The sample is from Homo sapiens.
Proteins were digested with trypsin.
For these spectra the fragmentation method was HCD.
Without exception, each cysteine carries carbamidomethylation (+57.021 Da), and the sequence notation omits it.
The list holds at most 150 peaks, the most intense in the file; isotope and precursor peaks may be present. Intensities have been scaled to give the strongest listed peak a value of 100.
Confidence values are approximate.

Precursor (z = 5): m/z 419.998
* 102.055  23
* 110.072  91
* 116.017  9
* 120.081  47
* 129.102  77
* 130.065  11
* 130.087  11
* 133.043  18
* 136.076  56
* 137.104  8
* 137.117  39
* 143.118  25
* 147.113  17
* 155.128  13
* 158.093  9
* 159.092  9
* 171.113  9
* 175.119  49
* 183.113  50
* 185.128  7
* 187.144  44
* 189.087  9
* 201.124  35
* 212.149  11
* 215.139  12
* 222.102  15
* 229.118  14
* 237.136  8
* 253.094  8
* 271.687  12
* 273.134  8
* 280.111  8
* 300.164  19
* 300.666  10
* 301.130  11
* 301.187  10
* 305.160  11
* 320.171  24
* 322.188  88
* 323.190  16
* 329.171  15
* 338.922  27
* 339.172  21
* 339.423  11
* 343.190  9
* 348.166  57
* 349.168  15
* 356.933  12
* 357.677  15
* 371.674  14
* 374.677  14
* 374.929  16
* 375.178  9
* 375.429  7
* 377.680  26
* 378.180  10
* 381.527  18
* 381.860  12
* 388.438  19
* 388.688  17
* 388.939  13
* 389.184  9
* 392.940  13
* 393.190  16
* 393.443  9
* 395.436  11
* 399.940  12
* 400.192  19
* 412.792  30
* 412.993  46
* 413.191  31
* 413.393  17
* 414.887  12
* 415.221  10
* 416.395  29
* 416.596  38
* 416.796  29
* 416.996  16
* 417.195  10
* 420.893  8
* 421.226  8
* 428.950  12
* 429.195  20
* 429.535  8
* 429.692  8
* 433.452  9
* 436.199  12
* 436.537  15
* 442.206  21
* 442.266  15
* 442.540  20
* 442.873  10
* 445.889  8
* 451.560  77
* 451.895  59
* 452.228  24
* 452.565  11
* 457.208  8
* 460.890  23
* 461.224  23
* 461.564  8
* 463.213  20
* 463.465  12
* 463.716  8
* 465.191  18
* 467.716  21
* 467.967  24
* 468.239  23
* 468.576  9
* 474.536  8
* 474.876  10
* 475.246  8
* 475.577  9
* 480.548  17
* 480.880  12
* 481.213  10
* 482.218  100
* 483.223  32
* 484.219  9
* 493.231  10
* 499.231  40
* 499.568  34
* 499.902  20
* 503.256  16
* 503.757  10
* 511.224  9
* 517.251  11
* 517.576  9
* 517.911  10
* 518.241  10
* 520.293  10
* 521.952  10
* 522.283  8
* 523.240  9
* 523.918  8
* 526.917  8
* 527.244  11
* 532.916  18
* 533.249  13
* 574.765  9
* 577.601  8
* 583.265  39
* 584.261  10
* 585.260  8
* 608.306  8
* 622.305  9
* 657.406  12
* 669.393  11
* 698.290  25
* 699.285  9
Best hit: EVHYKN(deam)RFWHDTCFR
Probability correct: 95%
Mods: deamidation on N6; Formula: C95H130N28O25S; Explained intensity: 37%; Backbone bonds with an ion: 11 of 14; Protein: Four and a half LIM domains protein 1 (FHL1, Q13642); Protein positions: 53-67; Observed mass: 2094.954 Da
Explained peaks:
- 102.055: a1
- 110.072: immonium H
- 120.081: immonium F
- 133.043: immonium C(cam)
- 136.076: immonium Y
- 158.093: y1-NH3
- 159.092: immonium W
- 175.119: y1
- 201.124: a2
- 229.118: b2
- 305.160: y2-NH3
- 322.188: y2
- 323.190: y2 M+1
- 329.171: b5 2+
- 348.166: b3-H2O
- 349.168: b3-H2O M+1
- 377.680: b6-H2O 2+
- 378.180: b6-H2O 2+ M+1
- 416.395: precursor-H2O 5+
- 416.596: precursor-NH3 5+
- 416.796: precursor-NH3 5+ M+1
- 416.996: precursor-NH3 5+ M+2
- 417.195: precursor-NH3 5+ M+3
- 442.206: y9 3+
- 442.540: y9 3+ M+1
- 442.873: y9 3+ M+2
- 465.191: y3-NH3
- 480.548: y10 3+
- 480.880: y10 3+ M+1
- 481.213: y10 3+ M+2
- 482.218: y3
- 483.223: y3 M+1
- 511.224: y7 2+
- 523.240: y11 3+
- 577.601: y12 3+
- 583.265: y4
- 622.305: b9-H2O 2+
- 698.290: y5